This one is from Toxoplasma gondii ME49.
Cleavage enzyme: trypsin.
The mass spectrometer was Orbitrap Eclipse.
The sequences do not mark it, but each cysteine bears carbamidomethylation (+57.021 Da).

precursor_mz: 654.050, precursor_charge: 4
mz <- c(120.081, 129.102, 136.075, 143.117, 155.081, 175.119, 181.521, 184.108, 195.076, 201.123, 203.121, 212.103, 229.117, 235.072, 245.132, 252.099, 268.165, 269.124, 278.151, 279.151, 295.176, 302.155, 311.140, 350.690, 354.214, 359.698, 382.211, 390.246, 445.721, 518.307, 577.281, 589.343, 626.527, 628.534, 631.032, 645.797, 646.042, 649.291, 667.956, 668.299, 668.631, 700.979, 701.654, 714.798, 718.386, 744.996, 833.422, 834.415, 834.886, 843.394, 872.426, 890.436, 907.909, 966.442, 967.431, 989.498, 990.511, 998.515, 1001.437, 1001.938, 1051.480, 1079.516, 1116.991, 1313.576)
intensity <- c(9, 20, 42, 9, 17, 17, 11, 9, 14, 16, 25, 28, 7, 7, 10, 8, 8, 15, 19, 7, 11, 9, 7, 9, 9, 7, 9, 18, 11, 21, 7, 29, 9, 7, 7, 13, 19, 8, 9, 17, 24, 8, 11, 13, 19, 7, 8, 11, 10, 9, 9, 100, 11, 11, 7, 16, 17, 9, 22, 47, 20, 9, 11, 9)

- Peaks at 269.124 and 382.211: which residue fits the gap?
  For a gap of 113.087, the match is leucine or isoleucine (L/I), with residue mass 113.084.

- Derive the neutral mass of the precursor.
  With 1.00728 as the proton mass, (m/z − 1.00728) × 4 = 2612.171 Da.

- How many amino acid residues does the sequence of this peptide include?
  Its length is 23 residues.

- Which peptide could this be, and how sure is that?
  1. NPGIMVGMEEKDCYVGDEAQSKR, 99%

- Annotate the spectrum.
  y8 890.436
y17 2+ 13C 1001.938
imm. Y 136.075
y5 589.343
b2 212.103
y17 2+ 1001.437
y4 518.307
y6 718.386
y3 390.246
int. PG 155.081
y1 175.119
y9 989.498
b3 269.124
b2-NH3 195.076
y8 2+ 445.721
y5 2+ 295.176
int. IM 245.132
y6-H2O 2+ 350.690
int. GIM 302.155
y8-H2O 872.426
b4 382.211
a4 354.214
a2 184.108
y17 3+ 667.956
int. PGI 268.165
b3-NH3 252.099
y7 833.422
y18 3+ 700.979
y6 2+ 359.698

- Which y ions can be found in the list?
  y1, y3, y4, y5, y6, y7, y8, y9, y17 and y18.

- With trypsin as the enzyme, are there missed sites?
  Yes, 2; the enzyme did not cut after K11 and K22.